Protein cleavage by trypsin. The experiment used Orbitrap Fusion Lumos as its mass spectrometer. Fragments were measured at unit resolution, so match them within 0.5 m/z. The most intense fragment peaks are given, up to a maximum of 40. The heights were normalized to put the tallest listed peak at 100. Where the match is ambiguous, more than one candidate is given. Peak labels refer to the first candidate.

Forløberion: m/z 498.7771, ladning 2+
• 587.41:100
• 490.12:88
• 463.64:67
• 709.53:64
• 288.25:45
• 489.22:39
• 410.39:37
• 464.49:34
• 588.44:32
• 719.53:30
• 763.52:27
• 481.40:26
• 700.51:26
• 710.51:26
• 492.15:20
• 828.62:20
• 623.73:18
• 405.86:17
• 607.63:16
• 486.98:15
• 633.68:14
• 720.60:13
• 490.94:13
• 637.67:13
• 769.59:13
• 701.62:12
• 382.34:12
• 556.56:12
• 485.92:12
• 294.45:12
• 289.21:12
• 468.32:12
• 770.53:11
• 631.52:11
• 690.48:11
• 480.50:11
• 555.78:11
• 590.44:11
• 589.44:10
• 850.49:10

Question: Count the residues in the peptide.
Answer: Residue count: 9.

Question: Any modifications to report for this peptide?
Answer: No reportable modification.

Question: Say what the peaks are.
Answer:
288.25: y(2) +IR
587.41: y(5) +PSD
294.45: y(5)++
700.51: y(6) +L
828.62: y(7) +Q
463.64: y(8)++ +P
410.39: b(4)
709.53: b(7) +PSD
490.12: precursor-H2O++
588.44: y(5) isotope
701.62: y(6) isotope
710.51: b(7) isotope

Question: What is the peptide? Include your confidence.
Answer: APQLPSDIR
Confidence: 0.99